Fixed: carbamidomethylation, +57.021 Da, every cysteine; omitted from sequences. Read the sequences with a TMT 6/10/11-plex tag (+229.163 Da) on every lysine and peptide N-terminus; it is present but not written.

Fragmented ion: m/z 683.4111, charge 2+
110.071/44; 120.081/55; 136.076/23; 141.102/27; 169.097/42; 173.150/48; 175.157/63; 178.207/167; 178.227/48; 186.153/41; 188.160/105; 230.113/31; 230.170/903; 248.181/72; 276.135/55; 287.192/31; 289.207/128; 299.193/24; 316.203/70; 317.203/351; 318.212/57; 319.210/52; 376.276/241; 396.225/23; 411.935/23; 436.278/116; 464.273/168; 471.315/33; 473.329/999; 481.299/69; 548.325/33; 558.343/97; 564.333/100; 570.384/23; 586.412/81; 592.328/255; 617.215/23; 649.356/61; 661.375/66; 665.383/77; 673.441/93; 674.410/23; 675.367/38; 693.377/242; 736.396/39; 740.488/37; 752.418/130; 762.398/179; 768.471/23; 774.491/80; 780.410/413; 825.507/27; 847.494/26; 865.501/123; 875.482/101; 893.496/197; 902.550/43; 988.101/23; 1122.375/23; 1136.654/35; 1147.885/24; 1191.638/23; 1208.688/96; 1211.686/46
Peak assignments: 376.276 is y1 | 473.329 is y2 | 586.412 is y3 | 673.441 is y4 | 774.491 is y5 | 902.550 is y6 | 317.203 is b1 | 464.273 is b2 | 592.328 is b3 | 693.377 is b4 | 780.410 is b5 | 893.496 is b6 | 675.367 is b4-H2O | 762.398 is b5-H2O | 875.482 is b6-H2O | 289.207 is a1 | 436.278 is a2 | 564.333 is a3 | 665.383 is a4 | 752.418 is a5 | 865.501 is a6 | 674.410 is parent-H2O++ | 230.113 is QT internal | 276.135 is FQ internal | 120.081 is imm. F | 230.170 is intact tag
Ranked matches: {"SFQTSLPK": 0.99}
Chemical formula: C57[13C]8H106N12[15N]2O17 | Matched intensity: 74% | Cleavages seen: 7 of 7 | Organism: Mus musculus

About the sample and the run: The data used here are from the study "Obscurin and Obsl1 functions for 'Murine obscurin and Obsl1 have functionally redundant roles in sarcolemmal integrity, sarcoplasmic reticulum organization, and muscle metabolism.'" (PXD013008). The sample material stems from Mus musculus. The sample: run type: fraction series; material: soleus muscle. Protein digestion was performed with trypsin. Fragmentation: HCD; instrument: LTQ Orbitrap Elite.